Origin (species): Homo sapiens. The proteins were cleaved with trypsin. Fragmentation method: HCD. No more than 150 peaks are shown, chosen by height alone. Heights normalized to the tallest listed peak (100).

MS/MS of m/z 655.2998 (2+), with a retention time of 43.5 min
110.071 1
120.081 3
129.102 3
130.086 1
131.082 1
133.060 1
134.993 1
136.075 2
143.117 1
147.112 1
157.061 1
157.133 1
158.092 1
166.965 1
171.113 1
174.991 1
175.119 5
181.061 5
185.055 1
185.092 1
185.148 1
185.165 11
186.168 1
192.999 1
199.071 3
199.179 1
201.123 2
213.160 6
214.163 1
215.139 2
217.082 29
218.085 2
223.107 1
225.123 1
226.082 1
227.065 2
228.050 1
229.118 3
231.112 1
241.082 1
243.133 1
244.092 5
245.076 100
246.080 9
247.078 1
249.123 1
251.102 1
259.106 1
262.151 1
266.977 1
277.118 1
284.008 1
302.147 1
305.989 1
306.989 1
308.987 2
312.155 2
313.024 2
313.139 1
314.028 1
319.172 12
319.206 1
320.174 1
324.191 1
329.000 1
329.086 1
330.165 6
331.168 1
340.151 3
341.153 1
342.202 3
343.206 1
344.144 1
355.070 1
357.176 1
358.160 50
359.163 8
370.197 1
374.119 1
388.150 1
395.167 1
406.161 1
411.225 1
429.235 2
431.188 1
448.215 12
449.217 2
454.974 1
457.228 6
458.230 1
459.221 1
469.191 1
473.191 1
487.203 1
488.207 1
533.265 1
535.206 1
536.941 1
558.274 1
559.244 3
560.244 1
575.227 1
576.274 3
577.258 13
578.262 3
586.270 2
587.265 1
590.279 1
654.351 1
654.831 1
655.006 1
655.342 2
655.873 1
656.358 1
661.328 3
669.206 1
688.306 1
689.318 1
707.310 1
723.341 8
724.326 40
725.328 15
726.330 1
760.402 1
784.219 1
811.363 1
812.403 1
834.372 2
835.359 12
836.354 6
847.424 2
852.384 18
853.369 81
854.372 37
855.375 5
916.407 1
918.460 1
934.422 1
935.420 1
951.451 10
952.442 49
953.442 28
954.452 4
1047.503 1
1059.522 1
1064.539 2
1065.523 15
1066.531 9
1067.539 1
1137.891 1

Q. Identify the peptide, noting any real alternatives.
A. DELVEFQ(deam)EGSR [99%]

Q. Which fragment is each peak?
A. Imm-F at 120.081; y1-NH3 at 158.092; y1 at 175.119; internal LV-CO at 185.165; internal LV-CO 13C at 186.168; internal VE-CO at 201.123; internal LV at 213.160; internal LV 13C at 214.163; internal EL-CO at 215.139; a2 at 217.082; a2 13C at 218.085; internal EL-H2O at 225.123; b2-H2O at 227.065; internal VE at 229.118; internal EL at 243.133; b2 at 245.076; b2 13C at 246.080; internal EF-CO at 249.123; internal EF-H2O at 259.106; y2 at 262.151; internal EF at 277.118; y3-NH3 at 302.147; y3 at 319.172; y3 13C at 320.174; internal ELV-H2O at 324.191; a3 at 330.165; a3 13C at 331.168; b3-H2O at 340.151; b3-H2O 13C at 341.153; internal ELV at 342.202; internal ELV 13C at 343.206; b3 at 358.160; b3 13C at 359.163; internal EFQ(deam)-H2O at 388.150; internal EFQ(deam) at 406.161; a4 at 429.235; y4-NH3 at 431.188; y4 at 448.215; y4 13C at 449.217; b4 at 457.228; b4 13C at 458.230; y9++ at 533.265; internal EFQ(deam)E at 535.206; a5 at 558.274; y5-H2O at 559.244; y5-H2O 13C at 560.244; y5 at 577.258; y5 13C at 578.262; b5 at 586.270; y6 at 724.326; y6 13C at 725.328; y6 13C2 at 726.330; y7-H2O at 835.359; y7 at 853.369; y7 13C at 854.372; y7 13C2 at 855.375; y8-H2O at 934.422; y8 at 952.442; y8 13C at 953.442; y8 13C2 at 954.452; y9-H2O at 1047.503; y9 at 1065.523; y9 13C at 1066.531; y9 13C2 at 1067.539

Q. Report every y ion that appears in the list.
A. y1, y2, y3, y4, y5, y6, y7, y8 and y9.

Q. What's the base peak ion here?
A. You are looking at b2 at m/z 245.076, which corresponds to the first 2 residues (DE), charge 1+.

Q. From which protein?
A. Nuclear distribution protein nudE-like 1 (NDEL1, Q9GZM8), residues 35 to 45.